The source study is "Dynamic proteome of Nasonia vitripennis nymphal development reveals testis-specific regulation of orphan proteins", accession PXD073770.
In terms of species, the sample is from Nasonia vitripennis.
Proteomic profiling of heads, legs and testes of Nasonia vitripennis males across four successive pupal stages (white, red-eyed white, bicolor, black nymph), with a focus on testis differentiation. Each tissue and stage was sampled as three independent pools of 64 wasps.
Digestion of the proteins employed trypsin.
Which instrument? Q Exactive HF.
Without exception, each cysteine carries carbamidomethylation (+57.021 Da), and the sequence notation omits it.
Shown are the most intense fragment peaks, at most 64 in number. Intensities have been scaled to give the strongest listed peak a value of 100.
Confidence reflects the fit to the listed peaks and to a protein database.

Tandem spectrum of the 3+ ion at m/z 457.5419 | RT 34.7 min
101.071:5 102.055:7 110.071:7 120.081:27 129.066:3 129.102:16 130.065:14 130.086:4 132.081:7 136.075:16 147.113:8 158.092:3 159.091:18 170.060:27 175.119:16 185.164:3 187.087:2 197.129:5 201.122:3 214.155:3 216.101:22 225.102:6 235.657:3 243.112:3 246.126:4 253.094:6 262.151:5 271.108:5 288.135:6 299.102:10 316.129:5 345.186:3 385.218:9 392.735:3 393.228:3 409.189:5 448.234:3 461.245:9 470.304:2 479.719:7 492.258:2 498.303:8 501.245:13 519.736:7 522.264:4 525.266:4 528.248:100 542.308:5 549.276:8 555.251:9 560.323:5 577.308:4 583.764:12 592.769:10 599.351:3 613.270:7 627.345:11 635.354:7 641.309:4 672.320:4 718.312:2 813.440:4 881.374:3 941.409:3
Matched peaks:
- y1 +R, 175.119
- y3 +YY, 501.245
- y7^2, 479.719
- y8^2 +P, 528.248
- y9^2 +E, 592.769
- b2 +WE, 316.129
- y1-NH3, 158.092
- y7-NH3, 941.409
- y8-NH3^2, 519.736
- y9-H2O^2, 583.764
- a2, 288.135
- internal-PGRED, 555.251
- internal-PGREDY, 718.312
- immonium E, 102.055
- immonium Y, 136.075
- immonium W, 159.091
Sequences that fit: {"WEPGREDYYR": "near certain, 99%"}
Monoisotopic mass: 1369.6051 Da | Error: -0.9 ppm | Explained intensity: 42% | Bond coverage: 5 of 9 | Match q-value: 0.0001 | From protein: NADH dehydrogenase [ubiquinone] 1 alpha subcomplex subunit 11 (100119331, A0A7M7LVG9) | Location: 170-179 | Organism: Nasonia vitripennis | Stretches of unproven order: G4-D7
Looks chimeric with: LRDLEQGFM(+15.99)SR/3 at m/z 456.56, with y2 262.151, b3 385.218, y3 409.189, b4 498.303, b5 627.345